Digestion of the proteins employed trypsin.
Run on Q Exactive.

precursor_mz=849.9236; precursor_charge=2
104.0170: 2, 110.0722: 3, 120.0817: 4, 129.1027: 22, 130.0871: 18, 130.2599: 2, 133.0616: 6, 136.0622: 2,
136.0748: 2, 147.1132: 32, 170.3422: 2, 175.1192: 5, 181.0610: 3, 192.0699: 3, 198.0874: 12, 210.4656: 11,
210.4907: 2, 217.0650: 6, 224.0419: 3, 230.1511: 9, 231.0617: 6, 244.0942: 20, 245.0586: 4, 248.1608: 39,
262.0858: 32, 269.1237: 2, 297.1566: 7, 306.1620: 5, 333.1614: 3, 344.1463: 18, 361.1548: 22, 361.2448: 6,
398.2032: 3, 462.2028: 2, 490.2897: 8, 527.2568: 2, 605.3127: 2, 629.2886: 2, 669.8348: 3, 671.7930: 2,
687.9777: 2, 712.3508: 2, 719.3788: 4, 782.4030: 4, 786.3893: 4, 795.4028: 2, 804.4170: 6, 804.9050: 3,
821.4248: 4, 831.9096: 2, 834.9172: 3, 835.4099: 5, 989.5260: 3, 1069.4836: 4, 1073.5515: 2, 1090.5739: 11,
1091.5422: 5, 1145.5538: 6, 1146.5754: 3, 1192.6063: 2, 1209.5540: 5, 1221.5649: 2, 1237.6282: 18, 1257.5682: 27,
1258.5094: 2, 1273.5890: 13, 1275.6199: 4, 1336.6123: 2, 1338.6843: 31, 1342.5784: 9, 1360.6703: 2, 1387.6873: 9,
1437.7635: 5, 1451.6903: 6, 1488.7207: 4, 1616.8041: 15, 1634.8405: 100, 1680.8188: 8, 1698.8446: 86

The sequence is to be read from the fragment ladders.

Converting the precursor at m/z 849.9236 (2+) to neutral mass gives 1697.833 Da.

Start at 19.018 (water plus a proton) and follow the y series from the C-terminus:
y1 147.1132: +128.0954 = K
y2 248.1608: +101.0476 = T
y3 361.2448: +113.0840 = L/I
y4 490.2897: +129.0449 = E
y5 605.3127: +115.0230 = D
y ion 989.5260: +384.2133 = unidentified residues
y ion 1090.5739: +101.0479 = T
y ion 1237.6282: +147.0543 = F
y ion 1338.6843: +101.0561 = T
y ion 1437.7635: +99.0792 = V
MH+ minus the last y ion: 261.08 = possibly M(+15.99) + N (order not shown)

Reading from the N-terminal end, the b series starts at a proton (1.007):
b2 262.0858: +261.0785 = possibly M(+15.99) + N (order not shown)
b3 361.1548: +99.0690 = V
b4 462.2028: +101.0480 = T
b ion 1209.5540: +747.3512 = unidentified residues
b ion 1451.6903: +242.1363 = possibly E + L/I, or K + N (order not shown)
Spacing between the final b ion and MH+ minus water: 229.14 = possibly K + T (order not shown)

So far the sequence reads <gap 261.0785>VTFT<gap 384.2133>DELTK, with masses in place of the unread parts. Each L may be isoleucine.

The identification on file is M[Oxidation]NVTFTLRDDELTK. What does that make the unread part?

Gap 261.0785 -> M[Oxidation]N (261.078)
Gap 384.2133 -> LRD (384.212)
Whole peptide: calculated 1697.829 Da, measured 1697.833.

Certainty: 0.99
Peak assignments:
- prec, 1698.8446
- y2, 248.1608
- y1, 147.1132
- b2, 262.0858
- y11, 1338.6843
- y1-18, 129.1027
- b3, 361.1548
- y1-17, 130.0871
- y10, 1237.6282
- b2-64, 198.0874
- y9, 1090.5739
- b12-64, 1387.6873
- y2-18, 230.1511
- y4, 490.2897
- b3-64, 297.1566
- b10-64, 1145.5538
- y3, 361.2448
- b12, 1451.6903
- y12, 1437.7635
- b10, 1209.5540
- y12^2+, 719.3788
- b2-17, 245.0586
- Imm-F, 120.0817
- b4-64, 398.2032
- y8, 989.5260
- a3, 333.1614
- y5, 605.3127
- y9-17, 1073.5515
- b4, 462.2028